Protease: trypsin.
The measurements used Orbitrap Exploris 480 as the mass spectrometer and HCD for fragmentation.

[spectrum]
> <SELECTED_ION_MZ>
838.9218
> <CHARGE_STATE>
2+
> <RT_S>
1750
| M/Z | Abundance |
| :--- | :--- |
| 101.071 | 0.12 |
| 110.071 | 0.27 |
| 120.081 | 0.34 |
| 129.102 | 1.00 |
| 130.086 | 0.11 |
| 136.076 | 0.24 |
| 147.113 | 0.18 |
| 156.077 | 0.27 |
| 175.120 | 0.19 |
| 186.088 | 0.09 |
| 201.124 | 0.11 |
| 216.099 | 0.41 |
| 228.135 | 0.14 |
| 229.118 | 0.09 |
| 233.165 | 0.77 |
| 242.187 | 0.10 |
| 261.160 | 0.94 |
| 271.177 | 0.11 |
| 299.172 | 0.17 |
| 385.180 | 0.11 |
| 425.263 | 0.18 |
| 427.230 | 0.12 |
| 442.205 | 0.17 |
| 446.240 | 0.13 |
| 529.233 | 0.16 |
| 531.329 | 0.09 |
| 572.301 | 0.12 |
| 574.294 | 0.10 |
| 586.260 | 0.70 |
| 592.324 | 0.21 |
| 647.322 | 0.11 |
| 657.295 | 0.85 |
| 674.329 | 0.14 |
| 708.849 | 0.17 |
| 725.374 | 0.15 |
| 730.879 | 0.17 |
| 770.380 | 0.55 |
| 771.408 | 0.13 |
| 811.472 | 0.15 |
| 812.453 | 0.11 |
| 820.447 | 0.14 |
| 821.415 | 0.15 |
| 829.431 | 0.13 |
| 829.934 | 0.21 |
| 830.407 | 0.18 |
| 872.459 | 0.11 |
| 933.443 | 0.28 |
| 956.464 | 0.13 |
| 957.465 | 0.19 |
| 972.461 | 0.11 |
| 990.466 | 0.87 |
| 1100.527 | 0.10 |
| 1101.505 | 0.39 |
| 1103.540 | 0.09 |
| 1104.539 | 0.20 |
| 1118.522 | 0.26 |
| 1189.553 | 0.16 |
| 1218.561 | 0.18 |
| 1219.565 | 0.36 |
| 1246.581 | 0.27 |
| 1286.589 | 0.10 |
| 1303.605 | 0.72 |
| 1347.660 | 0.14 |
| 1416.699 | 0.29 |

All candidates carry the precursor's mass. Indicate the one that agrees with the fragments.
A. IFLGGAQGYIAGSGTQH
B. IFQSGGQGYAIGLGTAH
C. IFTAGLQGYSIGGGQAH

(A)
Matched ions (b and y): 16 for A, 5 for B and 4 for C.

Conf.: almost certain
Interpreted peaks:
m/z 101.071: Q immonium
m/z 110.071: H immonium
m/z 120.081: F immonium
m/z 136.076: Y immonium
m/z 156.077: y1
m/z 186.088: int(QG)
m/z 216.099: int(AGS)
m/z 228.135: int(LGG)
m/z 233.165: a2
m/z 261.160: b2
m/z 299.172: int(LGGA)
m/z 385.180: y3
m/z 442.205: y4
m/z 529.233: y5
m/z 586.260: y6
m/z 657.295: y7
m/z 708.849: y15 2+
m/z 770.380: y8
m/z 830.407: precursor-NH3 2+
m/z 933.443: y9
m/z 972.461: y10-H2O
m/z 990.466: y10
m/z 1101.505: y11-NH3
m/z 1118.522: y11
m/z 1189.553: y12
m/z 1246.581: y13
m/z 1286.589: y14-NH3
m/z 1303.605: y14
m/z 1416.699: y15